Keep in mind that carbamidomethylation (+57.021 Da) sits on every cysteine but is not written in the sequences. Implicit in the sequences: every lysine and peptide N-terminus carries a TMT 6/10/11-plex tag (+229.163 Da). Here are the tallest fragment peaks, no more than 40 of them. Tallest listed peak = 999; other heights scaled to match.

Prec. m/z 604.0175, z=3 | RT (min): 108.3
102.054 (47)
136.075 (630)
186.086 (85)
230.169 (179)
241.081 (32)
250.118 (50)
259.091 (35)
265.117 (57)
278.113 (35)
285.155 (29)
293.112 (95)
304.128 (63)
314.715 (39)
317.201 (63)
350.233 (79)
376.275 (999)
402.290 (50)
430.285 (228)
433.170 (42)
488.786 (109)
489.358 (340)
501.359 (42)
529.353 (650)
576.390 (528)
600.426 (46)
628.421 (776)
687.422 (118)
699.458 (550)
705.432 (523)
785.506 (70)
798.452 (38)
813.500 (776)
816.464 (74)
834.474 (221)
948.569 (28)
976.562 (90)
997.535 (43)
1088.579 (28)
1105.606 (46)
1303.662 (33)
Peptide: SIVVANYEESIK [99%]
Calculated monoisotopic mass: 1809.0290 Da
Precursor error: +0.9 ppm
Intensity explained: 95%
Assigned peaks:
102.054 (47) Imm-E
136.075 (630) Imm-Y
186.086 (85) AN internal
230.169 (179) tag ion
241.081 (32) EE-H2O internal
250.118 (50) NY-CO internal
259.091 (35) EE internal
265.117 (57) YE-CO internal
278.113 (35) NY internal
285.155 (29) VAN internal
293.112 (95) YE internal
304.128 (63) ?
314.715 (39) ?
317.201 (63) b(1)
350.233 (79) ?
376.275 (999) y(1)
402.290 (50) a(2)
430.285 (228) b(2)
433.170 (42) ?
488.786 (109) ?
489.358 (340) y(2)
501.359 (42) a(3)
529.353 (650) b(3)
576.390 (528) y(3)
600.426 (46) a(4)
628.421 (776) b(4)
687.422 (118) y(4)-H2O
699.458 (550) b(5)
705.432 (523) y(4)
785.506 (70) a(6)
798.452 (38) ?
813.500 (776) b(6)
816.464 (74) y(5)-H2O
834.474 (221) y(5)
948.569 (28) a(7)
976.562 (90) b(7)
997.535 (43) y(6)
1088.579 (28) b(8)-NH3
1105.606 (46) b(8)
1303.662 (33) b(10)-H2O

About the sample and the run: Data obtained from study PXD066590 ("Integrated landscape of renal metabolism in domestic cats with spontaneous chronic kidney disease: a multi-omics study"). The sample was obtained from Felis catus. Conditions of this sample: material: kidney cortex. Protease for the digest: trypsin. Which instrument? Orbitrap Fusion Lumos.